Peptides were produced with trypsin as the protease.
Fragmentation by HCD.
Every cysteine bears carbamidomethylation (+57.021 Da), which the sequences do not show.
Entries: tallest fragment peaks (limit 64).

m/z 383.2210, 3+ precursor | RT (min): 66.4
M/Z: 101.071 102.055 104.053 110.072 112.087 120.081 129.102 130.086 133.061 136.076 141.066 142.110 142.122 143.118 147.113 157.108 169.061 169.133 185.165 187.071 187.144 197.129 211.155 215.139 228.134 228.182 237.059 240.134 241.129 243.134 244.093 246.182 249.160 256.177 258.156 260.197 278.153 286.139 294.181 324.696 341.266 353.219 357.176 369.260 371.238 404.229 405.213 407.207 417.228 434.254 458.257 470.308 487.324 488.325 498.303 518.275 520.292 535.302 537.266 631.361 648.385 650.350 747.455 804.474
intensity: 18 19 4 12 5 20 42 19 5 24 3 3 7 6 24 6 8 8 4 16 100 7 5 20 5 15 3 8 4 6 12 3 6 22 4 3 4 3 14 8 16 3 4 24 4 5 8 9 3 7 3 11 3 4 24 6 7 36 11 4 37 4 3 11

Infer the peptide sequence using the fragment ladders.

The precursor's neutral mass is 1146.641 Da, given m/z 383.2210 and charge 3+.

y ladder, starting at 19.018 for water plus a proton, read from the C-terminus:
y1 147.113: +128.095 = K
y2 278.153: +131.040 = M
y3 434.254: +156.101 = R
y4 535.302: +101.048 = T
y5 648.385: +113.083 = L/I
y6 747.455: +99.070 = V
y7 804.474: +57.019 = G
The gap from the last y ion to the whole peptide (MH+) is 343.17, which corresponds to a gap that this step does not resolve

Sequence with mass gaps: [343.17]GVLTRMK. L stands for leucine or isoleucine, which have the same mass.

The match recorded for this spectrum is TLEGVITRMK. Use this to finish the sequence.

343.17 = TLE (calculated 343.174)
The whole peptide comes to 1146.643 Da, against 1146.641 measured.

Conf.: 99%
Peak labels:
* 147.113 = y(1)+
* 278.153 = y(2)+
* 434.254 = y(3)+
* 535.302 = y(4)+
* 648.385 = y(5)+
* 324.696 = y(5)++
* 747.455 = y(6)+
* 804.474 = y(7)+
* 215.139 = b(2)+
* 129.102 = y(1)-H2O+
* 130.086 = y(1)-NH3+
* 417.228 = y(3)-NH3+
* 518.275 = y(4)-NH3+
* 631.361 = y(5)-NH3+
* 458.257 = y(8)-H2O++
* 197.129 = b(2)-H2O+
* 187.144 = a(2)+
* 286.139 = internal EGV
* 371.238 = internal ITR
* 470.308 = internal VITR
* 102.055 = immonium E
* 104.053 = immonium M
* 112.087 = immonium R-NH3